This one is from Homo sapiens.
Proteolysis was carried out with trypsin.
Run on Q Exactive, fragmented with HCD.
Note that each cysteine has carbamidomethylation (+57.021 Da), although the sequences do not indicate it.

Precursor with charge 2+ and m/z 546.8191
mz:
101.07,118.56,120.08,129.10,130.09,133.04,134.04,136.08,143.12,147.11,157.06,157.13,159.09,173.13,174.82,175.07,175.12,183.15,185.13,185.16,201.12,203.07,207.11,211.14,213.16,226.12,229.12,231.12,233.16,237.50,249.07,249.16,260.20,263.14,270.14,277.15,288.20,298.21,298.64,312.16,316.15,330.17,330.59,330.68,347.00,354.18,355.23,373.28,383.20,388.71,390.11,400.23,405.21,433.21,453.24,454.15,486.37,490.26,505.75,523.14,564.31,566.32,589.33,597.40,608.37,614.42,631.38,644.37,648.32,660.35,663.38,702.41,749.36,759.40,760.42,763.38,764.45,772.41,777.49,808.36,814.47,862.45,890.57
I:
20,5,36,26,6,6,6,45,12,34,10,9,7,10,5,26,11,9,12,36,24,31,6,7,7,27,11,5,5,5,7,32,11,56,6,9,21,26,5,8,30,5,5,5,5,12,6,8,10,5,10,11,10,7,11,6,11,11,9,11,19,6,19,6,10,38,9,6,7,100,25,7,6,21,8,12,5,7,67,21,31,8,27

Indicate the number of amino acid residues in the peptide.
Length: 9 residues.

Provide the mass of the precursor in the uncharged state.
1091.624 Da, obtained as 2 × (m/z − 1.00728).

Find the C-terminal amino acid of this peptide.
Lysine, K.

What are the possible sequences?
SDLYQIILK
ID confidence: 0.99

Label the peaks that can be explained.
Imm-Q at 101.07; y1-18 at 129.10; y1-17 at 130.09; Imm-Y at 136.08; y1 at 147.11; a2 at 175.07; b2 at 203.07; y2 at 260.20; b3 at 316.15; int. QII at 355.23; y3 at 373.28; int. LYQ at 405.21; y4 at 486.37; y5-17 at 597.40; y5 at 614.42; y6 at 777.49; y7 at 890.57